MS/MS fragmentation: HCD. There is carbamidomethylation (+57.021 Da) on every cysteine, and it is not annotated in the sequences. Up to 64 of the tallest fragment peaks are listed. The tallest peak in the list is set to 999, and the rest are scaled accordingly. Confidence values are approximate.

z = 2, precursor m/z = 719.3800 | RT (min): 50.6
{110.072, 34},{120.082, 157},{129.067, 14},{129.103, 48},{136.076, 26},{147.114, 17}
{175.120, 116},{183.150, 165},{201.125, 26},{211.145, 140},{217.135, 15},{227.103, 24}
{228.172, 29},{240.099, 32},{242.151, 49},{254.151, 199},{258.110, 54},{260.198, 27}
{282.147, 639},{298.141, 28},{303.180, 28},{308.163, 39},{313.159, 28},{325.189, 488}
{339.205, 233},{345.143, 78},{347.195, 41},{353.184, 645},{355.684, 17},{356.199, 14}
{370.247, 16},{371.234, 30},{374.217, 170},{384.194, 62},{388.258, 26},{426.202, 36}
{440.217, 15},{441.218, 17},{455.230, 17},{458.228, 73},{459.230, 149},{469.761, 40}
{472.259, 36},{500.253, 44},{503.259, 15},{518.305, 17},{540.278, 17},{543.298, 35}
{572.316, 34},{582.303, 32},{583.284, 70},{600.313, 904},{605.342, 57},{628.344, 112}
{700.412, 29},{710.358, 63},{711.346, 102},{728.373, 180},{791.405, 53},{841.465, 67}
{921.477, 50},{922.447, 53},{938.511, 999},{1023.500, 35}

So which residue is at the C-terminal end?
Arginine, R.

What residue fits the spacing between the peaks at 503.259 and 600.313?
Gap: 97.054 | Match: proline (P) | Residue mass: 97.053

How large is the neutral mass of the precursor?
1436.745 Da. Working: subtract the proton mass 1.00728 from the m/z, then multiply by 2.

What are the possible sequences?
[Gln->pyro-Glu]-QGLAFPLQPEAQR - 99%

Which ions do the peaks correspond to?
y1 at 175.120 | y2 at 303.180 | y3 at 374.217 | y4 at 503.259 | y5 at 600.313 | y6 at 728.373 | y7 at 841.465 | y8 at 938.511 | y8++ at 469.761 | y9++ at 543.298 | b3 at 282.147 | b4 at 353.184 | b5 at 500.253 | y5-H2O at 582.303 | y5-NH3 at 583.284 | y6-H2O at 710.358 | y6-NH3 at 711.346 | y6-H2O++ at 355.684 | y8-NH3 at 921.477 | a3 at 254.151 | a4 at 325.189 | a5 at 472.259 | int PL-CO at 183.150 | int PL at 211.145 | int PE at 227.103 | int LQ at 242.151 | int PEA at 298.141 | int PLQ at 339.205 | int QPEA at 426.202 | immonium F at 120.082

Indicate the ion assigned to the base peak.
For m/z 938.511, the assignment is y8: the last 8 residues (PLQPEAQR), charge 1+.

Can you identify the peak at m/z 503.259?
That's y4 at m/z 503.259, in other words the last 4 residues (EAQR), charge 1+.